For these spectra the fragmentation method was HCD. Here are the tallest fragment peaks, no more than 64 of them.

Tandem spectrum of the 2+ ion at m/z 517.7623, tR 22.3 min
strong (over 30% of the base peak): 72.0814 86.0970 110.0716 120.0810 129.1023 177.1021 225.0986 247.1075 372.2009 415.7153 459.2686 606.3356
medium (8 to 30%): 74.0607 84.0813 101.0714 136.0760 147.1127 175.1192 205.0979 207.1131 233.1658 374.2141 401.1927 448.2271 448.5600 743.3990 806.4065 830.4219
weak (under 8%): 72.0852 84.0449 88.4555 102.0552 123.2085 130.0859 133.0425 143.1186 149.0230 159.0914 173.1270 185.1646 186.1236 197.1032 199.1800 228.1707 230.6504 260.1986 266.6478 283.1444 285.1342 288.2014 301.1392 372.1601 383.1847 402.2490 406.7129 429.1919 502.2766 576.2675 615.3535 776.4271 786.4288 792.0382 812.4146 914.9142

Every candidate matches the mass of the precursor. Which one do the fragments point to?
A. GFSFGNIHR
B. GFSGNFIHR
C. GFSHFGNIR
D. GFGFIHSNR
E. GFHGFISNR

C

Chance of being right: 99%
Interpreted peaks: [(86.0970, "Imm-L/I"), (110.0716, "Imm-H"), (120.0810, "Imm-F"), (175.1192, "y1"), (177.1021, "a2"), (197.1032, "int SH-CO"), (205.0979, "b2"), (225.0986, "int SH"), (285.1342, "int HF"), (288.2014, "y2"), (372.2009, "y6^2+"), (401.1927, "a4"), (402.2490, "y3"), (406.7129, "y7-H2O^2+"), (415.7153, "y7^2+"), (429.1919, "b4"), (459.2686, "y4"), (576.2675, "b5"), (606.3356, "y5"), (743.3990, "y6"), (812.4146, "y7-H2O"), (830.4219, "y7")]